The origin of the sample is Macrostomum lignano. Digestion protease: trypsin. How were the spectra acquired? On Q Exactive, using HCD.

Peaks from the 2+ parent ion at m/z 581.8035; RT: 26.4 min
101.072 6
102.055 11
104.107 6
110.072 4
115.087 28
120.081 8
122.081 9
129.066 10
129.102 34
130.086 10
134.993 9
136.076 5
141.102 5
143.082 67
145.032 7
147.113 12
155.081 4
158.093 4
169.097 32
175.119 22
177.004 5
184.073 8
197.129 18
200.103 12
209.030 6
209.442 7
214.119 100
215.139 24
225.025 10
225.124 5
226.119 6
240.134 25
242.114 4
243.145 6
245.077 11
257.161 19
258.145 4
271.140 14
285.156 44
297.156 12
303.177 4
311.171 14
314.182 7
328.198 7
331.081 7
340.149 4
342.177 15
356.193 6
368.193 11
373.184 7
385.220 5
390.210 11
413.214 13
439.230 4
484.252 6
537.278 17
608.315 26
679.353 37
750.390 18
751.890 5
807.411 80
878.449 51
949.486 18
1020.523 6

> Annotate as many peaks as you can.
  175.12 y1
  303.18 y2
  390.21 y3
  537.28 y4
  608.32 y5
  679.35 y6
  750.39 y7
  807.41 y8
  878.45 y9
  949.49 y10
  1020.52 y11
  143.08 b2
  214.12 b3
  285.16 b4
  356.19 b5
  413.21 b6
  484.25 b7
  158.09 y1-NH3
  373.18 y3-NH3
  115.09 a2
  257.16 a4
  328.20 a5
  385.22 a6
  129.07 int(AG)
  200.10 int(AAG)
  271.14 int(AAAG)
  101.07 immonium Q
  120.08 immonium F

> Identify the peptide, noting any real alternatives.
1) AAAAAGAAAFSQR [99%]

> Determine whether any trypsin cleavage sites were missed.
There are none.